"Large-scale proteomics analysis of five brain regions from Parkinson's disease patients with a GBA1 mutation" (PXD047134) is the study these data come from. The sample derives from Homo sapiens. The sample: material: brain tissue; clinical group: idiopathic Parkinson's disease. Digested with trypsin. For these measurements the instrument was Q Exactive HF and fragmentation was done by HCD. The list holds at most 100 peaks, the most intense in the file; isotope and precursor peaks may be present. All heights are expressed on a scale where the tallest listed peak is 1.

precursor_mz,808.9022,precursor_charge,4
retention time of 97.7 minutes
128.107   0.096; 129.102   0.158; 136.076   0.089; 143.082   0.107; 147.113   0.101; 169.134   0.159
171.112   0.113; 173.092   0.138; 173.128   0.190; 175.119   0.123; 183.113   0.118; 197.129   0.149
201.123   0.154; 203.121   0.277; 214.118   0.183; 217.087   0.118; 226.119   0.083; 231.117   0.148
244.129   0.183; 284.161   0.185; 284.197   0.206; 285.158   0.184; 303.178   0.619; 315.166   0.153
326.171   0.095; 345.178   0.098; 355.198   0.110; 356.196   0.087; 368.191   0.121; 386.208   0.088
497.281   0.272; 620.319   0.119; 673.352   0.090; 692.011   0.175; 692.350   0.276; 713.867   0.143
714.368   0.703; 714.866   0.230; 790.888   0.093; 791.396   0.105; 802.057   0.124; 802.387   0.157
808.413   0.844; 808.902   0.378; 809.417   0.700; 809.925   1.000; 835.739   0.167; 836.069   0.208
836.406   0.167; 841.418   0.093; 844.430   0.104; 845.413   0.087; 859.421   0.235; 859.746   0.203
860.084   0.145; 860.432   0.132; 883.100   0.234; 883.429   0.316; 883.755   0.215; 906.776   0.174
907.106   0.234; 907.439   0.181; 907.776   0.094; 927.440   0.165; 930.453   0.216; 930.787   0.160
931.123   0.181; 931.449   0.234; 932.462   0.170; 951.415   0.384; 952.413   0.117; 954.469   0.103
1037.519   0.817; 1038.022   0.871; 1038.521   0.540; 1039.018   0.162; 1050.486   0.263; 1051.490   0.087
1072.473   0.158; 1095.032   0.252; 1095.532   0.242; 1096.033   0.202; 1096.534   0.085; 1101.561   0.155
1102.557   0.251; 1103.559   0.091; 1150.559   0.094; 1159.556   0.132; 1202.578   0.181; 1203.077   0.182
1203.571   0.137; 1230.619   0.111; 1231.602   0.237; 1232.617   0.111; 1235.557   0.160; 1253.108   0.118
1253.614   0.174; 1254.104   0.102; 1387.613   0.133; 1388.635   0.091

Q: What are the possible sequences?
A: VTTAAAAAATSQDPEQHLTELREPAPGTN[Deamidated]QR
Match probability: 95%

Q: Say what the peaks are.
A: 173.128 (a2), 175.119 (y1), 183.113 (b2-H2O), 201.123 (b2), 214.118 (AAA internal), 226.119 (APG internal), 244.129 (TAA internal), 284.161 (b3-H2O), 285.158 (AAAA internal), 303.178 (y2), 315.166 (TAAA internal), 345.178 (TTAA internal), 355.198 (b4-H2O), 620.319 (y11 2+), 692.011 (y18 3+), 692.350 (y18 3+ isotope), 802.057 (y21 3+), 802.387 (y21 3+ isotope), 808.902 (p 4+), 835.739 (y22 3+), 836.069 (y22 3+ isotope), 836.406 (y22 3+ 2nd isotope), 841.418 (y8), 859.421 (y23 3+), 883.100 (y24 3+), 883.429 (y24 3+ isotope), 906.776 (y25 3+), 907.106 (y25 3+ isotope), 907.439 (y25 3+ 2nd isotope), 907.776 (y25 3+ 3rd isotope), 930.453 (y26 3+), 930.787 (y26 3+ isotope), 931.123 (y26 3+ 2nd isotope), 1037.519 (y18 2+), 1038.022 (y18 2+ isotope), 1038.521 (y18 2+ 2nd isotope), 1039.018 (y18 2+ 3rd isotope), 1095.032 (y19 2+), 1095.532 (y19 2+ isotope), 1096.033 (y19 2+ 2nd isotope), 1096.534 (y19 2+ 3rd isotope), 1150.559 (y20-NH3 2+), 1159.556 (b13), 1202.578 (y21 2+), 1203.077 (y21 2+ isotope), 1203.571 (y21 2+ 2nd isotope), 1253.108 (y22 2+), 1253.614 (y22 2+ isotope)

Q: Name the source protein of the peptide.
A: COP9 signalosome complex subunit 7a (COPS7A, Q9UBW8), residues 222 to 252.

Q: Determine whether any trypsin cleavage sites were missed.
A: 1, C-terminal to R22.

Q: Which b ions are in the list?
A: b2 and b13.